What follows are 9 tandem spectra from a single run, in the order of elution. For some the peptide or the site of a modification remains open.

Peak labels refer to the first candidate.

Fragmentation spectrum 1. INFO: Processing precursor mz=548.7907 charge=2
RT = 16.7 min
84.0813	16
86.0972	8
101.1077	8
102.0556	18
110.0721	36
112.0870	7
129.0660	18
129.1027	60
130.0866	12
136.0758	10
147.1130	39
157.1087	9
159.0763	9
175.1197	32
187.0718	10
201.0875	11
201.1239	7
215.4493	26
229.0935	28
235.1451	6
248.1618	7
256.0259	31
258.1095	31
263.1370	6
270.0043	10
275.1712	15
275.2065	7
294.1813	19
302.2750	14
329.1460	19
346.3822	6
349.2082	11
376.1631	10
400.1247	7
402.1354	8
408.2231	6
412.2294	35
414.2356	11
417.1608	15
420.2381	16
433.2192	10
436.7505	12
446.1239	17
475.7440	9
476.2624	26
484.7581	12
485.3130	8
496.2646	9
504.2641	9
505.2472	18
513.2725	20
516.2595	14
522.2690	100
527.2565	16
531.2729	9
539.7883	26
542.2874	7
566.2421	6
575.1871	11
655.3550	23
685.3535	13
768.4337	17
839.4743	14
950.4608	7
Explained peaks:
147.11,y1
275.17,y3
412.23,y4
527.26,y5
655.36,y6
768.43,y7
839.47,y8
420.24,y8²⁺
484.76,y9²⁺
513.27,y10²⁺
129.07,b2
258.11,b3
329.15,b4
685.35,b7
950.46,b10
475.74,b10²⁺
129.10,y1-H2O
130.09,y1-NH3
201.12,y2-NH3
504.26,y10-H2O²⁺
539.79,parent-H2O²⁺
84.08,immonium K-NH3
86.10,immonium L/I
101.11,immonium K
102.06,immonium E
110.07,immonium H
Interpretation: AGEALKDHGAK (high)
Matched intensity: 47%

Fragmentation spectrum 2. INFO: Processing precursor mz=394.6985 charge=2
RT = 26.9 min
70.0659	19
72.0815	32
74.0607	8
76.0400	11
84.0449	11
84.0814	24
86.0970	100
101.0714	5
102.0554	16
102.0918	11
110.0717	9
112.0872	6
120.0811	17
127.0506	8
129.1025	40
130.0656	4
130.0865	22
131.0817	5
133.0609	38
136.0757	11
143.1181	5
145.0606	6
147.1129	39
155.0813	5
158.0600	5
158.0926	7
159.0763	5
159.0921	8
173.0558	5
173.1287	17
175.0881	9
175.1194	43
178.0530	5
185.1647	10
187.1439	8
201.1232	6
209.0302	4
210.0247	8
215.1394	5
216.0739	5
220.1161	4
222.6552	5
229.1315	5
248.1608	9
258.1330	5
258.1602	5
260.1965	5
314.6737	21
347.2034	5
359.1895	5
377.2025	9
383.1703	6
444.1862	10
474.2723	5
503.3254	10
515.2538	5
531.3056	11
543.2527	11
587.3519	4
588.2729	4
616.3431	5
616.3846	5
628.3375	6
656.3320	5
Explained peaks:
76.04,y1
133.06,y2
616.34,y6
173.06,b2
444.19,b4
543.25,b5
656.33,b6
145.06,a2
515.25,a5
628.34,a6
72.08,immonium V
86.10,immonium L/I
112.09,immonium R-NH3
Interpretation: GDDRVLGG (medium) / GDRDPTK (very low)
Another sequence also explains some of the peaks.

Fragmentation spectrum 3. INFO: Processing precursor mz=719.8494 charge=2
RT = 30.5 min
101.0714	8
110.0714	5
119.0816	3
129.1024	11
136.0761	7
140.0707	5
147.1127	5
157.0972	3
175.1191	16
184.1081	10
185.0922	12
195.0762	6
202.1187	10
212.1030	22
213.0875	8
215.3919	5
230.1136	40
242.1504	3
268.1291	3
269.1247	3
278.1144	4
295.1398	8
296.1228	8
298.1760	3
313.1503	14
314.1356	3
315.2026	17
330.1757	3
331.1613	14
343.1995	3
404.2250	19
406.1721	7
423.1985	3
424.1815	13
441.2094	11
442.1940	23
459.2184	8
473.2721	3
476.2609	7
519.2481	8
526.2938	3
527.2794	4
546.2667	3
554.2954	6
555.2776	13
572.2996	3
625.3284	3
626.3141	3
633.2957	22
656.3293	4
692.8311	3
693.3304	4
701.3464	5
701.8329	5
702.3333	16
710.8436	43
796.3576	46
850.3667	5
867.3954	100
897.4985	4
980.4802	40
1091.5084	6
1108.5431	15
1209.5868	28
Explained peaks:
175.12,y1
404.23,y3
519.25,y4
633.30,y5
796.36,y6
867.40,y7
980.48,y8
1108.54,y9
1209.59,y10
230.11,b2
331.16,b3
459.22,b4
572.30,b5
850.37,y7-NH3
1091.51,y9-NH3
212.10,b2-H2O
213.09,b2-NH3
313.15,b3-H2O
314.14,b3-NH3
441.21,b4-H2O
442.19,b4-NH3
554.30,b5-H2O
555.28,b5-NH3
625.33,b6-H2O
626.31,b6-NH3
101.07,a1
202.12,a2
710.84,parent-H2O²⁺
242.15,int(QI)
278.11,int(YN)
343.20,int(TQI)
136.08,immonium Y
Interpretation: QTTQIAYNDTQR (high)
Matched intensity: 74%

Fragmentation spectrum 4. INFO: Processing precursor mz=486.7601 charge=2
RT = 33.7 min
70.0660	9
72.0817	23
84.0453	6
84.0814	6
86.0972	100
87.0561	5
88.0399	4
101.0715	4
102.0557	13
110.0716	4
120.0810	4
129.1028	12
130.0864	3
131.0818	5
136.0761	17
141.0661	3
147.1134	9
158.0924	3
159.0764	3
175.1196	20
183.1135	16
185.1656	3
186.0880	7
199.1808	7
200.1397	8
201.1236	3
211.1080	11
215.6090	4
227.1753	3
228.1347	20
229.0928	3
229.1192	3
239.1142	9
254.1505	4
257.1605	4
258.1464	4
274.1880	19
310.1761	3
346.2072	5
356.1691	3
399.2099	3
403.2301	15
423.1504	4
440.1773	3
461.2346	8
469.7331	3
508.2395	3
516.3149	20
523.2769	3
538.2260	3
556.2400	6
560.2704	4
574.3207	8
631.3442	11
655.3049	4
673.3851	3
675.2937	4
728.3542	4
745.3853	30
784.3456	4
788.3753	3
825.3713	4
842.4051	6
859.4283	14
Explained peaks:
175.12,y1
274.19,y2
403.23,y3
516.31,y4
631.34,y5
745.39,y6
859.43,y7
228.13,b2
158.09,y1-NH3
257.16,y2-NH3
728.35,y6-NH3
842.41,y7-NH3
211.11,b2-NH3
440.18,b4-NH3
200.14,a2
201.12,int(DL-CO)
229.09,int(NN)
229.12,int(DL)
72.08,immonium V
84.05,immonium E-H2O
86.10,immonium L/I
87.06,immonium N
88.04,immonium D
102.06,immonium E
Interpretation: LNNDLEVR (high)
Matched intensity: 62%
Likely also present: THTTDVEVLDAQK (3+), giving y1 147.11, b2 239.11, y3 346.21, y4 461.23, b5 556.24, y5 574.32, b6 655.30, y6 673.39, b7 784.35

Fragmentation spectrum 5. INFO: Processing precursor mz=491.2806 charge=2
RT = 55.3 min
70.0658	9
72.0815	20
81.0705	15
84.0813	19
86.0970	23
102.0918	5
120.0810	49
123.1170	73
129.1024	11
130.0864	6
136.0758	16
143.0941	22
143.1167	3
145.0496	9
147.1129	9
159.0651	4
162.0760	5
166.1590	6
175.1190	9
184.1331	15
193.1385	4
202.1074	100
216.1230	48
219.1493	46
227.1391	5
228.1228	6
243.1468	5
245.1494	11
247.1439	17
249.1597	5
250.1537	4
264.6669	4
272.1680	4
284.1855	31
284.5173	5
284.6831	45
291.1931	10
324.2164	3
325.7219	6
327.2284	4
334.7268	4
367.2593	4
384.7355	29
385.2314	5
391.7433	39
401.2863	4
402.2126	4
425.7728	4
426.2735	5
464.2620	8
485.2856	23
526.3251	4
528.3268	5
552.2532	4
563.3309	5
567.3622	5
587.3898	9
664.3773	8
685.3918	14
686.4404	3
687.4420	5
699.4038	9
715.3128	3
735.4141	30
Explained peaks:
175.12,y1
464.26,y4
563.33,y5
664.38,y6
735.41,y7
247.14,b2
219.15,a2
72.08,immonium V
120.08,immonium F
Interpretation: FVATVFAAR (high)
Matched intensity: 21%

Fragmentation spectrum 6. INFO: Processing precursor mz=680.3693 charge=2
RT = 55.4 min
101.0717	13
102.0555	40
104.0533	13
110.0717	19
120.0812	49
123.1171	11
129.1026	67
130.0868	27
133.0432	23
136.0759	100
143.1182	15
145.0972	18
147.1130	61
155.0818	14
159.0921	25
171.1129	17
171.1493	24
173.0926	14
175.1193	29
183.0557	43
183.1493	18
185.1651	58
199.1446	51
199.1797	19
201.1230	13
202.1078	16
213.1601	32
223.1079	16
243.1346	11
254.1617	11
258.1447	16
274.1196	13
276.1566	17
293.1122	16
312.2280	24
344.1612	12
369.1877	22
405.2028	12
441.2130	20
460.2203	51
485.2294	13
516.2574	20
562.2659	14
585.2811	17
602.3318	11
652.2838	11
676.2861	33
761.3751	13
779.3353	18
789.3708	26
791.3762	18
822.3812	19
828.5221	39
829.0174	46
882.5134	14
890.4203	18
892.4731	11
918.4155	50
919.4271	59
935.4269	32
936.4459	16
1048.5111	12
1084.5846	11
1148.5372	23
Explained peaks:
147.11,y1
276.16,y2
882.51,b8
1084.58,b10
129.10,y1-H2O
130.09,y1-NH3
258.14,y2-H2O
460.22,y4-H2O
102.06,immonium E
104.05,immonium M
Interpretation: RIGEIIAEAMEK (fairly high)
Matched intensity: 20%

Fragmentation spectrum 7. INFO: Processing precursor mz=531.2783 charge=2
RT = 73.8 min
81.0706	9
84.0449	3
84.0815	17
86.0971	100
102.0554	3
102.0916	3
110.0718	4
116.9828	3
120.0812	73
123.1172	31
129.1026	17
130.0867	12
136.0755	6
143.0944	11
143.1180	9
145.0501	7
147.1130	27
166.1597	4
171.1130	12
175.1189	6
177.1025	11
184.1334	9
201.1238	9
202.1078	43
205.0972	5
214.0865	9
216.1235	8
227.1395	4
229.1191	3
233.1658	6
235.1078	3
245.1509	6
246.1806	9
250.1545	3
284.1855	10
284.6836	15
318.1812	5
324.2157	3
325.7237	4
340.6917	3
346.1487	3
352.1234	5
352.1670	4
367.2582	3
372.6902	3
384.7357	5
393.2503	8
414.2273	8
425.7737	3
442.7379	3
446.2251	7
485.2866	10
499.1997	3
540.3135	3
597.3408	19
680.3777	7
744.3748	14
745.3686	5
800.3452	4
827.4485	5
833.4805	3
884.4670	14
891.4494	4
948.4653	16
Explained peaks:
147.11,y1
246.18,y2
393.25,y3
540.31,y4
597.34,y5
744.37,y6
372.69,y6²⁺
891.45,y7
446.23,y7²⁺
948.47,y8
171.11,b2
318.18,b3
129.10,y1-H2O
130.09,y1-NH3
680.38,y6-CH4SO
340.69,y6-CH4SO²⁺
827.45,y7-CH4SO
414.23,y7-CH4SO²⁺
884.47,y8-CH4SO
143.12,a2
177.10,int(GF-CO)
205.10,int(GF)
352.17,int(GFF)
499.20,int(FM[Oxidation]GF)
84.08,immonium K-NH3
86.10,immonium L/I
120.08,immonium F
Interpretation: LGFM[Oxidation]GFFVK (high)
Matched intensity: 61%

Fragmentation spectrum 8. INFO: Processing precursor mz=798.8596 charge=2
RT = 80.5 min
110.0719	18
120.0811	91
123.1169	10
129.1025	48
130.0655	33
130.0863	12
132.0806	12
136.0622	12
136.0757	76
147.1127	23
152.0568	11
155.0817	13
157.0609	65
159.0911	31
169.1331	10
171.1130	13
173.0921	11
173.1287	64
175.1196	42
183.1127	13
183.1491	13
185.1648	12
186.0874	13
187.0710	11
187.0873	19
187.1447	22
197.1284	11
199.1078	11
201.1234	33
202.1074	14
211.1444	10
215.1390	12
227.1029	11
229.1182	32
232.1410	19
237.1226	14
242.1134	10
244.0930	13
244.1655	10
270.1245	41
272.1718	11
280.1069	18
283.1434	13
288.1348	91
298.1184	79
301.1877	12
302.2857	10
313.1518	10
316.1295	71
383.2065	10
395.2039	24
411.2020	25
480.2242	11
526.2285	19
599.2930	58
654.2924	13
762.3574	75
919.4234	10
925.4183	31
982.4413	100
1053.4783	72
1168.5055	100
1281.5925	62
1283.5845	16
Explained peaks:
175.12,y1
232.14,y2
395.20,y3
599.29,y5
762.36,y6
925.42,y7
982.44,y8
1053.48,y9
1168.51,y10
1281.59,y11
316.13,b2
298.12,b2-H2O
411.20,b3-H2O
526.23,b4-H2O
654.29,b6-H2O
288.13,a2
187.07,int(DA)
201.12,int(LD-CO)
229.12,int(LD)
244.09,int(DAG)
120.08,immonium F
136.08,immonium Y
159.09,immonium W
Interpretation: EWLDAGYYGFYGR (high)
Matched intensity: 62%

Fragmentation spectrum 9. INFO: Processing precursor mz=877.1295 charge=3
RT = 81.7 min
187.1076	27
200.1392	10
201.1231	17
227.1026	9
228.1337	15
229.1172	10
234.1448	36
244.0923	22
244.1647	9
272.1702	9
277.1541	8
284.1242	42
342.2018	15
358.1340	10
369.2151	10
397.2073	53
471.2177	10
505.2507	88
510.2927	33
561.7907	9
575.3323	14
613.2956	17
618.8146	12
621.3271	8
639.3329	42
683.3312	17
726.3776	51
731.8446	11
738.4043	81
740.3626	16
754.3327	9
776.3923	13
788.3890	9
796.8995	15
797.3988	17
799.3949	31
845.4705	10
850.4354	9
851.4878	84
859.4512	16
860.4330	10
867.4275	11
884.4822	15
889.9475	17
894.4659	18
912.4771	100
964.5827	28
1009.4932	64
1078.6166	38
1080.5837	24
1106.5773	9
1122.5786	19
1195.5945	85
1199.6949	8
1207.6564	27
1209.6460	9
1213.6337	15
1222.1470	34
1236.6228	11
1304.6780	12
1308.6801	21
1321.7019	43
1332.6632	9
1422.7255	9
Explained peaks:
234.14,y2
397.21,y3
510.29,y4
639.33,y5
738.40,y6
851.49,y7
1078.62,y9
1207.66,y10
1321.70,y11
859.45,y15²⁺
1222.15,y21²⁺
187.11,b2
799.39,b7
912.48,b8
1195.59,b11
1308.68,b12
1422.73,b13
776.39,b14²⁺
889.95,b16²⁺
621.33,y5-H2O
1304.68,y11-NH3
1213.63,y21-NH3²⁺
894.47,b8-H2O
884.48,a8
200.14,int(IN-CO)
201.12,int(DI-CO)
227.10,int(PE)
228.13,int(IN)
229.12,int(DI)
244.09,int(NE)
277.15,int(LY)
284.12,int(PAD)
342.20,int(IVE)
358.13,int(NEN)
471.22,int(INEN)
613.30,int(PERTE)
726.38,int(PERTEL)
Interpretation: SVPERTELPADINENLIVELYSK (high)
Matched intensity: 70%

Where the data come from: The digest was prepared with trypsin. Mass spectrometer: Q Exactive HF-X. Fragmentation method: HCD.